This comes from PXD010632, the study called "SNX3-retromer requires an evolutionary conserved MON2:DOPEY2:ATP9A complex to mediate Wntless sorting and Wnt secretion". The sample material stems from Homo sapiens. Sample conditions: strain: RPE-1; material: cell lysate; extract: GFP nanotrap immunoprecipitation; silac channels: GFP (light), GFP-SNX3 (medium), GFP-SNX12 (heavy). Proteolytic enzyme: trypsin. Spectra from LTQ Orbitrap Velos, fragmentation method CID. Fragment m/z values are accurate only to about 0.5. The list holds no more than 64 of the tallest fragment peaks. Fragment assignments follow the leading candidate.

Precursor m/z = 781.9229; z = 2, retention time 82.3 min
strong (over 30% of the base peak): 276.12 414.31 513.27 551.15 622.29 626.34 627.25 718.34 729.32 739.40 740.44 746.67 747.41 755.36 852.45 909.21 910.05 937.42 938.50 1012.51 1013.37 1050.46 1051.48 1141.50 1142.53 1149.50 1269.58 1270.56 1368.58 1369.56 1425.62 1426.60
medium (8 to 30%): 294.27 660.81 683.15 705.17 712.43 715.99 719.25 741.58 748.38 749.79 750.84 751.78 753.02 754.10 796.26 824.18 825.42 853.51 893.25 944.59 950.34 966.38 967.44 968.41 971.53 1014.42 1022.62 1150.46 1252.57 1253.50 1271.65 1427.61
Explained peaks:
414.31 → y3 +TQR[+10.0083]
513.27 → y4 +V
626.34 → y5 +L
739.40 → y6 +L
852.45 → y7 +I
1012.51 → y8 +C[+57.0215]
1141.50 → y9 +E
1269.58 → y10 +Q
1368.58 → y11 +V
1425.62 → y12 +G
551.15 → b5
824.18 → b7 +C[+57.0215]I
937.42 → b8 +L
1050.46 → b9 +L
1149.50 → b10 +V
1252.57 → y10-NH3
276.12 → b3-H2O
683.15 → a6
796.26 → a7
627.25 → y5 13C
740.44 → y6 13C
853.51 → y7 13C
938.50 → b8 13C
1013.37 → y8 13C
1142.53 → y9 13C
1150.46 → b10 13C
1253.50 → y10-NH3 13C
1270.56 → y10 13C
1369.56 → y11 13C
1426.60 → y12 13C
Peptide matches:
- HGVQEC[+57.0215]ILLVTQR[+10.0083] [99%]
Modifications: carbamidomethylation on C6 and a heavy SILAC label on R13 | Molecular formula: C60[13C]6H113N17[15N]4O20S | Intensity explained: 58% | Cleavages seen: 10 of 12 | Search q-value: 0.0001 | Taxon: Homo sapiens | Order taken from the database: T11-R13